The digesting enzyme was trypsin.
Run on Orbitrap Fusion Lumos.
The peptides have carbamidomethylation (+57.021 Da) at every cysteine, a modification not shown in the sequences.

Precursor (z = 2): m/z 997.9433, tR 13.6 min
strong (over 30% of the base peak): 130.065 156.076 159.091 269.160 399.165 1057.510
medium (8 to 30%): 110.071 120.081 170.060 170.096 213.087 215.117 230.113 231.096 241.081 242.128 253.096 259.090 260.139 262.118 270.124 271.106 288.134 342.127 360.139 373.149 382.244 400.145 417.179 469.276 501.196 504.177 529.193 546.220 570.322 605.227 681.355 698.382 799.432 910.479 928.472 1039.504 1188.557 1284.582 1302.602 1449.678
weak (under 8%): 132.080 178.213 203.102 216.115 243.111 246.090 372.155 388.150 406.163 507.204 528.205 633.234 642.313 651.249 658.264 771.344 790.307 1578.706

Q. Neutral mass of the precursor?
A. Take the m/z, subtract 1.00728, multiply what remains by 2, and you get 1993.872 Da.

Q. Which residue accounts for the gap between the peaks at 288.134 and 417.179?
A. With a residue mass of 129.043, glutamate (E) matches the gap of 129.045.

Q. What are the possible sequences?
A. WTEEFNMEETQTSLLH
Posterior probability: 99%

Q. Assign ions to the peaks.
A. 110.071 -> imm H; 120.081 -> imm F; 156.076 -> y1; 159.091 -> imm W; 203.102 -> internal TE-CO; 213.087 -> internal TE-H2O; 230.113 -> internal TQ; 231.096 -> internal TE; 241.081 -> internal EE-H2O; 246.090 -> internal NM; 259.090 -> internal EE; 260.139 -> a2; 262.118 -> internal FN; 269.160 -> y2; 270.124 -> b2-H2O; 288.134 -> b2; 342.127 -> internal TEE-H2O; 360.139 -> internal TEE; 382.244 -> y3; 388.150 -> internal EEF-H2O; 399.165 -> b3-H2O; 406.163 -> internal EEF; 417.179 -> b3; 469.276 -> y4; 504.177 -> internal NMEE; 507.204 -> internal TEEF; 528.205 -> b4-H2O; 546.220 -> b4; 570.322 -> y5; 681.355 -> y6-NH3; 698.382 -> y6; 790.307 -> b6-NH3; 799.432 -> y7; 928.472 -> y8; 1039.504 -> y9-H2O; 1057.510 -> y9; 1188.557 -> y10; 1284.582 -> y11-H2O; 1302.602 -> y11; 1449.678 -> y12; 1578.706 -> y13

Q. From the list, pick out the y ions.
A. y1, y2, y3, y4, y5, y6, y7, y8, y9, y10, y11, y12 and y13.

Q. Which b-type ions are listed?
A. b2, b3 and b4.